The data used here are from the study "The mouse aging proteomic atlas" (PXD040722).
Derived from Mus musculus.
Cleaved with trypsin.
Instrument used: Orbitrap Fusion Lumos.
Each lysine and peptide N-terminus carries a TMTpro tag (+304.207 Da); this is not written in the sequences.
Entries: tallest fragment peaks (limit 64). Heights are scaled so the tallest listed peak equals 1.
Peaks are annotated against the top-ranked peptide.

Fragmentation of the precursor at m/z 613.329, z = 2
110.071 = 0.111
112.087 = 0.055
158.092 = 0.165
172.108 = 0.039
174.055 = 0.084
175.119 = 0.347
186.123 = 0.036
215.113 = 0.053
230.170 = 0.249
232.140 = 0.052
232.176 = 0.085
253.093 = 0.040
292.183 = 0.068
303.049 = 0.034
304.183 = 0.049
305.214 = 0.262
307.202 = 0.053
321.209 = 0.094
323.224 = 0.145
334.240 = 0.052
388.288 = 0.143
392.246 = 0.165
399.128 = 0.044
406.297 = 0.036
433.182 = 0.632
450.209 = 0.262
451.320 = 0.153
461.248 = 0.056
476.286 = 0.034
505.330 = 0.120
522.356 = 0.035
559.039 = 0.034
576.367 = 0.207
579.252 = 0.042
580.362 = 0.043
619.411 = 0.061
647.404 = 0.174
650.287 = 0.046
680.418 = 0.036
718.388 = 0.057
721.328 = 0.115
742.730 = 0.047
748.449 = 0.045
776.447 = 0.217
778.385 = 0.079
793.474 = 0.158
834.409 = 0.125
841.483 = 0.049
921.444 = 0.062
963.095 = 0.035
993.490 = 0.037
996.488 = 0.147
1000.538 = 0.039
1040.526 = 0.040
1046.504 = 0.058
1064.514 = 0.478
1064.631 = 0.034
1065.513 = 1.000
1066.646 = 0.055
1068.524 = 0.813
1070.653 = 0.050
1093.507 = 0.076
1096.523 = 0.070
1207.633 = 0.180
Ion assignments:
112.09: imm. R-NH3
158.09: y1-NH3
175.12: y1
215.11: y2-NH3
232.14: y2
305.21: tag ion
392.25: b1
433.18: y3-NH3
450.21: y3
505.33: b2
576.37: b3
579.25: y4
619.41: a4
647.40: b4
650.29: y5
721.33: y6
748.45: a5
776.45: b5
834.41: y7
Interpretation: SLAAEW[+31.9898]GR
Confidence: fairly high
PTMs: dioxidation on W6
Elemental formula: C47[13C]7H85N13[15N]2O17
Intensity explained: 37%
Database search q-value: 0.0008